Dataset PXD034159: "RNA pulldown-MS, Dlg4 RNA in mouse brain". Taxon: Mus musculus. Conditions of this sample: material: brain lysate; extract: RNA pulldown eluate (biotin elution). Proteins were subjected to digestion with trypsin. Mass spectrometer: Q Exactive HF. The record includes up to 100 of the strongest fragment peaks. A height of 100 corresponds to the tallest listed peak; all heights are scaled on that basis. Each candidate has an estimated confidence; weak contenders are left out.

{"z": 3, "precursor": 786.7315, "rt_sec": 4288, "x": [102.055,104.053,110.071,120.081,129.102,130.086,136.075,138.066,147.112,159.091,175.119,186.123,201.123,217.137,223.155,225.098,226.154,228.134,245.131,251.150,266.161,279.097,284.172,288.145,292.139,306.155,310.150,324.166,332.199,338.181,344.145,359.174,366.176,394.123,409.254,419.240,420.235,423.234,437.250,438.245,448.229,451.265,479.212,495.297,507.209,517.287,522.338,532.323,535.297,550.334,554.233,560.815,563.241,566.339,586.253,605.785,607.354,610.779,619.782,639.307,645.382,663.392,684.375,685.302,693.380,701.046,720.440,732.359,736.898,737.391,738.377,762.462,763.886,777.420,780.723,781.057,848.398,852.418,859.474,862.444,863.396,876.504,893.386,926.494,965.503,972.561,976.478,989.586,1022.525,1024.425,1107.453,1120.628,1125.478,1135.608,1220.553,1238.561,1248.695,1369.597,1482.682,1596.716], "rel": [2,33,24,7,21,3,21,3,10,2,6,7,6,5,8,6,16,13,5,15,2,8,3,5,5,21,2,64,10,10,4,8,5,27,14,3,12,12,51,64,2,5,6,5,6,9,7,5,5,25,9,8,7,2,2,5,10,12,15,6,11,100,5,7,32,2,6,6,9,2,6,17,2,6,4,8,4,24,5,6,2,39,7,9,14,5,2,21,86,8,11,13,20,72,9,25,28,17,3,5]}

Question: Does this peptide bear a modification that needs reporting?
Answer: Negative.

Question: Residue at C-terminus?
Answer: Lysine, symbol K.

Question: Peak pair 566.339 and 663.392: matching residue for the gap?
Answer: The peaks are 97.053 apart, matching proline (P) with residue mass 97.053.

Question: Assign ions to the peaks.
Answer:
147.112 → y1
284.172 → y2
438.245 → y4
566.339 → y5
663.392 → y6
332.199 → y6(2+)
762.462 → y7
876.504 → y8
989.586 → y9
495.297 → y9(2+)
1120.628 → y10
560.815 → y10(2+)
862.444 → y15(2+)
926.494 → y16(2+)
279.097 → b2
394.123 → b3
507.209 → b4
893.386 → b7
1024.425 → b8
1125.478 → b9
563.241 → b9(2+)
1238.561 → b10
619.782 → b10(2+)
1369.597 → b11
685.302 → b11(2+)
1482.682 → b12
1596.716 → b13
848.398 → b14(2+)
129.102 → y1-H2O
130.086 → y1-NH3
266.161 → y2-H2O
324.166 → y3-NH3
420.235 → y4-H2O
859.474 → y8-NH3
972.561 → y9-NH3
554.233 → b9-H2O(2+)
1220.553 → b10-H2O
610.779 → b10-H2O(2+)
479.212 → a4
780.723 → p-H2O(3+)
781.057 → p-NH3(3+)
217.137 → int LM-CO
226.154 → int PK
228.134 → int LN
245.131 → int LM
292.139 → int PGH
344.145 → int DDL
359.174 → int MLN
517.287 → int PKPGH
102.055 → Imm-E
104.053 → Imm-M
110.071 → Imm-H
136.075 → Imm-Y

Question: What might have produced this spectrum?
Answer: YDDLKEEMTLMLNVPKPGHK, probability 99%
Probable second peptide in the scan: VSHLLGINVTDFTR, charge 2, m/z 786.43; its peaks: y1 175.119, y3 423.234, b4 437.250, b5 550.334, b6 607.354, y5 639.307, b7 720.440, y6 738.377, y7 852.418, y8 965.503, y9 1022.525, y10 1135.608, y11 1248.695